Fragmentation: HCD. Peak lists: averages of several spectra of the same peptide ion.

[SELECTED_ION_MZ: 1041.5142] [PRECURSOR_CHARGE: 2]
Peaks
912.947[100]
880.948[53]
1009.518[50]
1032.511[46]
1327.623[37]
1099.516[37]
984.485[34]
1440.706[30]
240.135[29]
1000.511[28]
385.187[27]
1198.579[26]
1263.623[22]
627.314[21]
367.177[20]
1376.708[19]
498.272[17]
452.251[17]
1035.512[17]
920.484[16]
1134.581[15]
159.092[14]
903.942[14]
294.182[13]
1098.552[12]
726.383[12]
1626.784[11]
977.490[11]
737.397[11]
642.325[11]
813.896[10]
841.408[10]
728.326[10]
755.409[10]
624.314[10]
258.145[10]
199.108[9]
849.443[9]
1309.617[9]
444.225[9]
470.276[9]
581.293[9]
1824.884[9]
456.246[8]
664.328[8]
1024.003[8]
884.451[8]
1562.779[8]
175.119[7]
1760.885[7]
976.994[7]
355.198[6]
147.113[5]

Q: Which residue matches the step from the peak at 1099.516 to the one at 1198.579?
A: The spacing comes out at 99.063. That corresponds to valine (V), residue mass 99.068.

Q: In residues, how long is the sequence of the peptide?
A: Residues: 18.

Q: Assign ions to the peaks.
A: 147.113 = y1 +K; 294.182 = y2 +F; 452.251 = y4 +GT; 581.293 = y5 +E; 728.326 = y6 +M(+15.99); 984.485 = y9 +AGK; 1099.516 = y10 +D; 1198.579 = y11 +V; 1327.623 = y12 +E; 1440.706 = y13 +L; 1626.784 = y14 +W; 813.896 = y14(2+); 1824.884 = y16 +PT; 912.947 = y16(2+); 976.994 = y17(2+) +K; 258.145 = b2 +EK; 355.198 = b3 +P; 456.246 = b4 +T; 642.325 = b5 +W; 755.409 = b6 +L; 884.451 = b7 +E; 1098.552 = b9 +VD; 664.328 = y6-CH4SO; 849.443 = y8-CH4SO; 920.484 = y9-CH4SO; 1035.512 = y10-CH4SO; 1134.581 = y11-CH4SO; 1263.623 = y12-CH4SO; 1309.617 = y12-H2O; 1376.708 = y13-CH4SO; 1562.779 = y14-CH4SO; 1760.885 = y16-CH4SO; 880.948 = y16-CH4SO(2+); 903.942 = y16-H2O(2+); 240.135 = b2-H2O; 624.314 = b5-H2O; 737.397 = b6-H2O; 1009.518 = precursor-CH4SO(2+); 1032.511 = precursor-H2O(2+); 199.108 = int(PT); 367.177 = int(PTW-H2O); 385.187 = int(PTW); 498.272 = int(PTWL); 627.314 = int(PTWLE); 726.383 = int(PTWLEV); 159.092 = imm W; 977.490 = y17(2+)+i

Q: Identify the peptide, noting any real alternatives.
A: EKPTWLEVDAGKM(+15.99)EGTFK
Assignment confidence: high, 99%
Not ruled out: none in contention

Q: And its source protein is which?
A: Small ribosomal subunit protein uS4 (rpsD, P0A7V8), residues 166 to 183.